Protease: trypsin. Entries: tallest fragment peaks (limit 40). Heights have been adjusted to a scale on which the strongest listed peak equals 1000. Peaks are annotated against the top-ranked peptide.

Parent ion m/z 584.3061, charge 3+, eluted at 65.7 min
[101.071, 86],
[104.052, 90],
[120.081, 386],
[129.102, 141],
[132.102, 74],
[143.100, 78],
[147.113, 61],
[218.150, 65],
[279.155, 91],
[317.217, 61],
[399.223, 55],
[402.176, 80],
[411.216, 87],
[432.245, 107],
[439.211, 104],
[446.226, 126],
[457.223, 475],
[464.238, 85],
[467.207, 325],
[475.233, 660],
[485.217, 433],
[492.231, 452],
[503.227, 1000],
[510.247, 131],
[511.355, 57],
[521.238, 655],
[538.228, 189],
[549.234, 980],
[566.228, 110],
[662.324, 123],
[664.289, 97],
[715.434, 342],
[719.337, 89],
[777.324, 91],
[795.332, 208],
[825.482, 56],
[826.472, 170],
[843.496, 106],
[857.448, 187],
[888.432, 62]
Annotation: imm Q (101.07); imm M (104.05); imm F (120.08); y1-H2O (129.10); y1 (147.11); y2 (218.15); y3 (317.22); int(GIID) (399.22); y4 (432.25); b6 (664.29); y7 (715.43); b7-H2O (777.32); b7 (795.33); y8-H2O (825.48); y8-NH3 (826.47); y8 (843.50)
Matches: {"GDKFDTMLQGIIDVAK": "firm, 99%"}
Mods: none | Calculated monoisotopic mass: 1749.8971 Da | Precursor mass error: -0.4 ppm | Explained intensity: 24% | Bond coverage: 8 of 15 | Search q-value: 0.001